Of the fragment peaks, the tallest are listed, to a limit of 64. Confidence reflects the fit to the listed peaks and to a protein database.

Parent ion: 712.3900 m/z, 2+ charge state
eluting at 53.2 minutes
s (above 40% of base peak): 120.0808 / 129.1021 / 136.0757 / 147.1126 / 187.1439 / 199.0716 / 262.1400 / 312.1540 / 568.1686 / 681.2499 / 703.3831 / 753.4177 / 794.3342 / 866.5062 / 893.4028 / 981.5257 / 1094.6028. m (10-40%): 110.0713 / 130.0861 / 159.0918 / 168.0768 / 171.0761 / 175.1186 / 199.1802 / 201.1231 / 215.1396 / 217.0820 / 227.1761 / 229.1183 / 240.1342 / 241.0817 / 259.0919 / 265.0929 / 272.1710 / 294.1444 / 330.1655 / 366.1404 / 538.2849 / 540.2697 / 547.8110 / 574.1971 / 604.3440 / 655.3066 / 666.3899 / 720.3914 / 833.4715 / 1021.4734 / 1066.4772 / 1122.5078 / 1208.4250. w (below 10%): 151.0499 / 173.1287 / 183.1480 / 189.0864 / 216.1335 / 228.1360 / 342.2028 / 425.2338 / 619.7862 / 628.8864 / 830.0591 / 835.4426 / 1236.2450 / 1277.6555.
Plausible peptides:
* ESILDLSKYIDK (99%)
Modifications: none; Formula: C64H106N14O22; Precursor error: +3.4 ppm; Matched intensity: 53%; Cleavages seen: 9 of 11; Source protein: U6 snRNA-associated Sm-like protein LSm7 (LSM7, Q9UK45); Protein positions: 10-21; Neutral mass: 1422.765 Da
Assignments: y1-H2O = 129.10 | y1-NH3 = 130.09 | imm(Y) = 136.08 | y1 = 147.11 | int SI-CO = 173.13 | a2 = 189.09 | b2-H2O = 199.07 | int IL-CO = 199.18 | int SI = 201.12 | int SK = 216.13 | b2 = 217.08 | int IL = 227.18 | int LD = 229.12 | y2 = 262.14 | b3-H2O = 312.15 | b3 = 330.17 | int ILD = 342.20 | b4-H2O = 425.23 | y4 = 538.28 | b5-H2O = 540.27 | y9^2 = 547.81 | y10^2 = 604.34 | y5 = 666.39 | precursor-H2O^2 = 703.38 | y6 = 753.42 | y7 = 866.51 | y8 = 981.53 | y9 = 1094.60 | b11 = 1277.66

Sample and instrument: This one is from Homo sapiens. Proteins were cut into peptides with trypsin. Fragmentation mode: HCD.